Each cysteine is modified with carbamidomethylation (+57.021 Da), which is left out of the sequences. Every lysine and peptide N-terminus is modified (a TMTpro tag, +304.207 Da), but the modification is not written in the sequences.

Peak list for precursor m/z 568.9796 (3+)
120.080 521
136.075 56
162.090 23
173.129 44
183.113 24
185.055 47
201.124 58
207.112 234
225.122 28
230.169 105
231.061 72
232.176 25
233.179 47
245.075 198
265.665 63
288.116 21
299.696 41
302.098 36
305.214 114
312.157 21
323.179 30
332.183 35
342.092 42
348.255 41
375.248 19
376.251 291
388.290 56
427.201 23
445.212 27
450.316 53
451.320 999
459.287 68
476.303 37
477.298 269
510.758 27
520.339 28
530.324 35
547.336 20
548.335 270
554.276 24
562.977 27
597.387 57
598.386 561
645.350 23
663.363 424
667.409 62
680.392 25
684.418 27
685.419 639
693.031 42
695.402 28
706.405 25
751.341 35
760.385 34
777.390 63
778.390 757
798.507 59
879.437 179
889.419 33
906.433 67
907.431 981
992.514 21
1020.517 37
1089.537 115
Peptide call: ATADDELSFK (prob. 99%)
Calculated monoisotopic mass: 1703.9227 Da
Precursor error: -3.4 ppm
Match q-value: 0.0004
Protein match: Growth factor receptor-bound protein 2 (GRB2, P62993)
Residues: 11-20
Organism: Homo sapiens
Neutral mass: 1703.917 Da
Residues the ladder does not order: none
Peak identities:
120.080 521 immonium F
136.075 56 ?
162.090 23 ?
173.129 44 int(LS-CO)
183.113 24 int(LS-H2O)
185.055 47 ?
201.124 58 int(LS)
207.112 234 ?
225.122 28 ?
230.169 105 ?
231.061 72 int(DD)
232.176 25 ?
233.179 47 ?
245.075 198 int(DE)
265.665 63 ?
288.116 21 int(TAD)
299.696 41 y2 2+
302.098 36 int(ADD)
305.214 114 whole tag
312.157 21 ?
323.179 30 ?
332.183 35 ?
342.092 42 ?
348.255 41 a1
375.248 19 ?
376.251 291 b1
388.290 56 ?
427.201 23 ?
445.212 27 ?
450.316 53 ?
451.320 999 y1
459.287 68 b2-H2O
476.303 37 ?
477.298 269 b2
510.758 27 ?
520.339 28 a3
530.324 35 b3-H2O
547.336 20 ?
548.335 270 b3
554.276 24 ?
562.977 27 p-H2O 3+
597.387 57 ?
598.386 561 y2
645.350 23 b4-H2O
663.363 424 b4
667.409 62 y3-H2O
680.392 25 ?
684.418 27 ?
685.419 639 y3
693.031 42 ?
695.402 28 ?
706.405 25 ?
751.341 35 ?
760.385 34 b5-H2O
777.390 63 ?
778.390 757 b5
798.507 59 y4
879.437 179 a6
889.419 33 b6-H2O
906.433 67 ?
907.431 981 b6
992.514 21 a7
1020.517 37 b7
1089.537 115 b8-H2O

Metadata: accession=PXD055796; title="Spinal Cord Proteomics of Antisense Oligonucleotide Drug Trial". Taxonomy: Homo sapiens. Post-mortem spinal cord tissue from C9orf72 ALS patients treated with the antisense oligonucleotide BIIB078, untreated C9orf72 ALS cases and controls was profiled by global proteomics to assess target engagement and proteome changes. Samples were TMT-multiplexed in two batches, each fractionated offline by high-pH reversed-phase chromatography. Proteolysis: trypsin. Fragment spectra were generated by HCD and measured on Orbitrap Astral.